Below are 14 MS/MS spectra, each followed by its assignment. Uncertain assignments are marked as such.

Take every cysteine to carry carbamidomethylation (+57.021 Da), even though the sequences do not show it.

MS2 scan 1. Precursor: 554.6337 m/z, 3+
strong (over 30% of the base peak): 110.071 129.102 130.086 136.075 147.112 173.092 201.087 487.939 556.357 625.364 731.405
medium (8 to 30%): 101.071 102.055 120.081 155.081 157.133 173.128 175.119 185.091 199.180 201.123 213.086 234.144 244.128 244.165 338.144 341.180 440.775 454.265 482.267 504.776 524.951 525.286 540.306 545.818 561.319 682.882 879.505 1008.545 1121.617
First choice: AEPDKIEAFRASLSK
Probability: 99%
Peak identities:
102.055,immonium E
120.081,immonium F
129.102,y1-H2O
130.086,y1-NH3
147.112,y1
173.092,a2
173.128,internal SL-CO
185.091,internal PD-CO
201.087,b2
201.123,internal SL
213.086,internal PD
234.144,y2
244.128,internal DK
341.180,internal PDK
454.265,internal PDKI
487.939,y13 3+
504.776,y9 2+
561.319,y10 2+
625.364,y11 2+
682.882,y12 2+
731.405,y13 2+
879.505,y8
1008.545,y9

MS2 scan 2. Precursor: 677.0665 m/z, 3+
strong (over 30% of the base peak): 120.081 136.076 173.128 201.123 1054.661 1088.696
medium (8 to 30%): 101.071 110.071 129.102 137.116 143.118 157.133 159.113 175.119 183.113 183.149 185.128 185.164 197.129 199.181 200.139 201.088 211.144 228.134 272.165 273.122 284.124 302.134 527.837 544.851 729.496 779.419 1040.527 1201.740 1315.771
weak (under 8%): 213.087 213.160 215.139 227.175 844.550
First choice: SLAETVLNFPLDKSLLLR
Probability: 90%
Peak identities:
120.081,immonium F
157.133,internal LA-CO
173.128,a2
175.119,y1
183.113,b2-H2O
183.149,internal PL-CO
185.128,internal LA
185.164,internal VL-CO
199.181,internal LL-CO
200.139,internal LN-CO
201.088,internal AE
201.123,b2
211.144,internal PL
213.160,internal VL
227.175,internal LL
228.134,internal LN
284.124,internal AET-H2O
302.134,internal AET
527.837,y9 2+
729.496,y6
1054.661,y9
1201.740,y10
1315.771,y11

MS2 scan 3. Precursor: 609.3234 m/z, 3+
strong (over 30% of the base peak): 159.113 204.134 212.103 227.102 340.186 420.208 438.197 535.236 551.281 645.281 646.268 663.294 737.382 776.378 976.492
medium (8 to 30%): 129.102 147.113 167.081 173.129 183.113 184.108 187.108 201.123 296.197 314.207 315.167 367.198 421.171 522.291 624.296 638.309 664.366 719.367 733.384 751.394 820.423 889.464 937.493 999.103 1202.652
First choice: VSPNPELLSLLQN[+0.9840]SEGK
Probability: 99%
Peak identities:
129.102,y1-H2O
147.113,y1
159.113,a2
173.129,internal LS-CO
183.113,internal LS-H2O
184.108,internal PN-CO
187.108,b2
201.123,internal LS
204.134,y2
212.103,internal PN
227.102,internal PE
296.197,internal LLS-H2O
314.207,internal LLS
315.167,y3-H2O
340.186,internal PEL
420.208,y4
438.197,internal PNPE
535.236,y5
551.281,internal PNPEL
624.296,b6
645.281,y6-H2O
646.268,y6-NH3
663.294,y6
664.366,internal PNPELL
719.367,b7-H2O
737.382,b7
776.378,y7
820.423,y15 2+
889.464,y8
937.493,b9
976.492,y9
1202.652,y11

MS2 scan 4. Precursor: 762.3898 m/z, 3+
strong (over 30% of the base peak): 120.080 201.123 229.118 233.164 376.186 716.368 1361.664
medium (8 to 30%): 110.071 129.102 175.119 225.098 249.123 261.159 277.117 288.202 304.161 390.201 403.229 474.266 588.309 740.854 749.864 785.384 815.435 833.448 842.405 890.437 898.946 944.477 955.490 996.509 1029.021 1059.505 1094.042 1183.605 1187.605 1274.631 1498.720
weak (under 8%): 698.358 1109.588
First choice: VEFLLNAHSSKDEVQNAVQ[+0.9840]R
Probability: 99%
Peak identities:
110.071,immonium H
120.080,immonium F
175.119,y1
201.123,a2
225.098,internal HS
229.118,b2
233.164,internal FL-CO
249.123,internal EF-CO
261.159,internal FL
277.117,internal EF
304.161,y2
376.186,b3
390.201,internal EFL
403.229,y3
474.266,y4
588.309,y5
716.368,y6
740.854,y13-H2O 2+
749.864,y13 2+
815.435,y7
842.405,y15 2+
890.437,y16-NH3 2+
898.946,y16 2+
944.477,y8
955.490,y17 2+
1029.021,y18 2+
1059.505,y9
1187.605,y10
1274.631,y11
1361.664,y12
1498.720,y13

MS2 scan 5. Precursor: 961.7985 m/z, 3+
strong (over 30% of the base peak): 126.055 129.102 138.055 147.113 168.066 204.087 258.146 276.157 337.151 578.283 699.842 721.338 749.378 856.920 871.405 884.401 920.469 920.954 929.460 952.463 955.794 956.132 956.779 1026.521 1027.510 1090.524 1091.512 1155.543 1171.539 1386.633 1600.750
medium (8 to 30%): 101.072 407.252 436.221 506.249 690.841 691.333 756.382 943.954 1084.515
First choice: RLHYGEN[+0.9840]GVQKDVSQSSIYSQTEEK
Probability: 98%
Peak identities:
101.072,immonium Q
129.102,y1-H2O
147.113,y1
258.146,y2-H2O
276.157,y2
407.252,b3
506.249,y4
578.283,b10 2+
690.841,b12-H2O 2+
691.333,b12-NH3 2+
699.842,b12 2+
721.338,y6
749.378,b13 2+
756.382,b6
856.920,b15 2+
871.405,b7
884.401,y7
943.954,b17 2+
955.794,precursor-H2O 3+
956.132,precursor-NH3 3+
1027.510,b9
1084.515,y9
1155.543,b10
1171.539,y10
1386.633,y12
1600.750,y14

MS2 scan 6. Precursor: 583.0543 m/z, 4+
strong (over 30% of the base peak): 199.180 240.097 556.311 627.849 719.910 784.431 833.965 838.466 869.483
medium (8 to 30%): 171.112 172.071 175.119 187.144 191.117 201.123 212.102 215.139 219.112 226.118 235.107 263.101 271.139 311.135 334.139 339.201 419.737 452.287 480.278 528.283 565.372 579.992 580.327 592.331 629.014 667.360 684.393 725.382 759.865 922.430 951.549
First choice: EQADFAVEALAKATYERLFR with an M+1 precursor
Probability: 90%
Peak identities:
171.112,internal AV
175.119,y1
191.117,internal FA-CO
219.112,internal FA
235.107,internal DF-CO
240.097,b2-H2O
263.101,internal DF
311.135,b3-H2O
334.139,internal ADF
480.278,y12 3+
528.283,y8 2+
556.311,y14 3+
579.992,y15 3+
580.327,y15 3+ M+1
592.331,y9 2+
627.849,y10 2+
629.014,y16 3+
667.360,y17 3+
684.393,y11 2+
719.910,y12 2+
784.431,y13 2+
833.965,y14 2+
869.483,y15 2+

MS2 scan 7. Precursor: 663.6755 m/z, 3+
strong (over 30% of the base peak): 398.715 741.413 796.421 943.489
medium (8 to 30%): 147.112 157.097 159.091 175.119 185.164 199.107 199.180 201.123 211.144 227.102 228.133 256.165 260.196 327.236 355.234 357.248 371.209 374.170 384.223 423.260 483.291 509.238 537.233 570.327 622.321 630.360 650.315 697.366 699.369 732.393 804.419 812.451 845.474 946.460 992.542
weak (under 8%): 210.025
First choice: VGVVQFSNDVFPEFYLK with an M+1 precursor
Probability: 90%
Peak identities:
147.112,y1
157.097,b2
199.107,internal PE-CO
227.102,internal PE
228.133,internal VQ
256.165,b3
260.196,y2
327.236,a4
355.234,b4
374.170,internal FPE
384.223,internal GVVQ
398.715,y6 2+
423.260,y3
483.291,b5
537.233,internal PEFY
570.327,y4
630.360,b6
650.315,internal PEFYL
699.369,y5
796.421,y6
943.489,y7
946.460,b9

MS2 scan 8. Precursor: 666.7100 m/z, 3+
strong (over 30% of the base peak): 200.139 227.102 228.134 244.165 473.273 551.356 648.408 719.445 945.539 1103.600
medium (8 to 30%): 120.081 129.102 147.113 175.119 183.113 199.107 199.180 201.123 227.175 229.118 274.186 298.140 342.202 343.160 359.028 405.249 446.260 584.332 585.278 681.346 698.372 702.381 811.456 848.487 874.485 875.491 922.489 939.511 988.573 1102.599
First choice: LLDLENIQ[+0.9840]IPEAPPPIPK
Probability: 65%
Other contenders: LLDLENIQIPEAPPPIPK with an M+1 precursor (confidence 35%)
Peak identities under the best match:
129.102,y1-H2O
147.113,y1
199.107,internal PE-CO
199.180,a2
200.139,internal NI-CO
201.123,internal LD-CO
227.102,internal PE
227.175,b2
228.134,internal NI
229.118,internal LD
244.165,y2
298.140,internal PEA
342.202,b3
405.249,internal PPPI
473.273,y9 2+
551.356,y5
584.332,b5
648.408,y6
681.346,b6-NH3
698.372,b6
719.445,y7
811.456,b7
848.487,y8
922.489,b8-H2O
945.539,y9

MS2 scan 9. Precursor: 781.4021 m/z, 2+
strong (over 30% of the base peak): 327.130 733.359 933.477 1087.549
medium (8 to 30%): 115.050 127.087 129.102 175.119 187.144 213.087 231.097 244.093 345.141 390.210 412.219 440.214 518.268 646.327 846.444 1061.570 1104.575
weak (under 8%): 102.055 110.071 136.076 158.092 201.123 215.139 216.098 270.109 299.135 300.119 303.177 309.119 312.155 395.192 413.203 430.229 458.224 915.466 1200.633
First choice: GGETIK[+43.0058]SISQQSGAR
Probability: 99%
Peak identities:
102.055,immonium E
115.050,b2
158.092,y1-NH3
175.119,y1
187.144,internal TI-CO
201.123,internal SI
213.087,internal ET-H2O
215.139,internal TI
216.098,a3
231.097,internal ET
244.093,b3
303.177,y3
327.130,b4-H2O
345.141,b4
390.210,y4
430.229,a5
440.214,b5-H2O
458.224,b5
518.268,y5
646.327,y6
733.359,y7
846.444,y8
915.466,y9-H2O
933.477,y9
1087.549,y10-NH3
1104.575,y10
1200.633,y11-NH3

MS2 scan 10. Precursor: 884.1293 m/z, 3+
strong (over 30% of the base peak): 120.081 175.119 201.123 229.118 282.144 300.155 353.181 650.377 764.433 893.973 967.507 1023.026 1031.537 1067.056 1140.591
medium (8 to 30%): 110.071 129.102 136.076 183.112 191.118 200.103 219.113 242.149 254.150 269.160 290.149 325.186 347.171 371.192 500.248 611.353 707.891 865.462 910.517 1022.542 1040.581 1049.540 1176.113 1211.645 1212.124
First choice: EVAAFAQFGSDLDAATQQLLSRGVR
Probability: 99%
Peak identities:
120.081,immonium F
175.119,y1
191.118,internal AF-CO
200.103,internal AQ
201.123,a2
219.113,internal AF
229.118,b2
242.149,internal QL
282.144,b3-H2O
290.149,internal AAF
300.155,b3
347.171,internal FAQ
353.181,b4-H2O
371.192,b4
500.248,b5-H2O
650.377,y12 2+
707.891,y13 2+
764.433,y14 2+
865.462,y16 2+
893.973,y17 2+
967.507,y18 2+
1023.026,y19-NH3 2+
1031.537,y19 2+
1067.056,y20 2+
1140.591,y21 2+
1176.113,y22 2+

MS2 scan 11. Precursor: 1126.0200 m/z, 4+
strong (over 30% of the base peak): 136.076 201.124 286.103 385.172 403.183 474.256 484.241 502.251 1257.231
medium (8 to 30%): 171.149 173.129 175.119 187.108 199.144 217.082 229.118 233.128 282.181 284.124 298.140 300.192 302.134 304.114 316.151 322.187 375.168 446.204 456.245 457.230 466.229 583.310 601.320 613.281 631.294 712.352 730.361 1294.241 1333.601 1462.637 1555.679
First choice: VSDTVVEPYNATLSVHQLIENADETFCIDNEALYDICSR
Probability: 60%
Other contenders: anything else (confidence 40%)
Peak identities:
136.076,immonium Y
171.149,internal VV-CO
173.129,internal TV-CO
175.119,y1
187.108,b2
199.144,internal VV
201.124,internal TV
217.082,internal DT
229.118,internal VE
282.181,internal TVV-H2O
284.124,b3-H2O
286.103,internal SDT-H2O
298.140,internal DTV-H2O
300.192,internal TVV
302.134,b3
304.114,internal SDT
316.151,internal DTV
375.168,internal PYN
385.172,b4-H2O
403.183,b4
446.204,internal PYNA
474.256,a5
484.241,b5-H2O
502.251,b5
583.310,b6-H2O
601.320,b6
712.352,b7-H2O
730.361,b7

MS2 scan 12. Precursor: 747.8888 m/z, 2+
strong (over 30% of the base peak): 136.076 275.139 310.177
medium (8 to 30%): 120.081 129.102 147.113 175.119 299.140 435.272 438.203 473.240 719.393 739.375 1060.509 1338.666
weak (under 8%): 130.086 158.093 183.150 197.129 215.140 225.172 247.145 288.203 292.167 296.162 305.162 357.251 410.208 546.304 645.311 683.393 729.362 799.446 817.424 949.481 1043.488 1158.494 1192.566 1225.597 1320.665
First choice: RLFEAEAQDLFR
Probability: 99%
Peak identities:
120.081,immonium F
158.093,y1-NH3
175.119,y1
305.162,y2-NH3
435.272,y3
473.240,b8 2+
546.304,b4
729.362,b6-NH3
739.375,precursor-NH3 2+
817.424,b7
949.481,y8
1043.488,b9-NH3
1060.509,b9
1225.597,y10
1320.665,b11
1338.666,y11

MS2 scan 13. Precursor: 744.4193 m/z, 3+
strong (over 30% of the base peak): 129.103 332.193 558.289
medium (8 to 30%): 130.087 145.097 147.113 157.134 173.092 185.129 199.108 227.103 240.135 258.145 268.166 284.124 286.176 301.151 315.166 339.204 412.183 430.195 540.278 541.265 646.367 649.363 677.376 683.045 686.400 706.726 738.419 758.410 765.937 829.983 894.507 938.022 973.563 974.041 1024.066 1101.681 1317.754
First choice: LATASEKGTVIRVFSIPEGQK
Probability: 99%
Peak identities:
129.103,y1-H2O
130.087,y1-NH3
145.097,internal AT-CO
147.113,y1
157.134,a2
173.092,internal AT
185.129,b2
199.108,internal PE-CO
227.103,internal PE
258.145,y2-NH3
268.166,b3-H2O
284.124,internal PEG
286.176,b3
315.166,y3-NH3
332.193,y3
339.204,b4-H2O
412.183,internal PEGQ
540.278,y5-H2O
541.265,y5-NH3
558.289,y5
649.363,y18 3+
683.045,y19 3+
706.726,y20 3+
738.419,precursor-H2O 3+
758.410,b8
765.937,y14 2+
829.983,y15 2+
894.507,y16 2+
938.022,y17 2+
1024.066,y19 2+

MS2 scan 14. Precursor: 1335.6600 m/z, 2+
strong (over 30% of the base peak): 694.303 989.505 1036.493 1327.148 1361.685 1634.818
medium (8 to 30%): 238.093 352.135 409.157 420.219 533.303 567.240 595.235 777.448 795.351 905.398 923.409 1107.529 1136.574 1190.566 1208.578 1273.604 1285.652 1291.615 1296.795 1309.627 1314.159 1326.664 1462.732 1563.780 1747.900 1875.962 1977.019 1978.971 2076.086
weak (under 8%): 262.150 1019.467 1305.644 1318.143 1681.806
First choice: [+43.0058]-GHNGWVTQIATTPQFPDMILSASR
Probability: 99%
Peak identities:
238.093,b2
262.150,y2
352.135,b3
409.157,b4
420.219,y4
533.303,y5
567.240,a5
595.235,b5
694.303,b6
795.351,b7
905.398,b8-H2O
923.409,b8
989.505,y9
1019.467,b9-NH3
1036.493,b9
1107.529,b10
1136.574,y10
1190.566,b11-H2O
1208.578,b11
1285.652,y23 2+
1291.615,b12-H2O
1309.627,b12
1327.148,precursor-NH3 2+
1361.685,y12
1462.732,y13
1563.780,y14
1634.818,y15
1681.806,b15
1747.900,y16
1875.962,y17
1977.019,y18
2076.086,y19

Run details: The sample was sourced from Homo sapiens. Protease: trypsin. Fragmentation: HCD.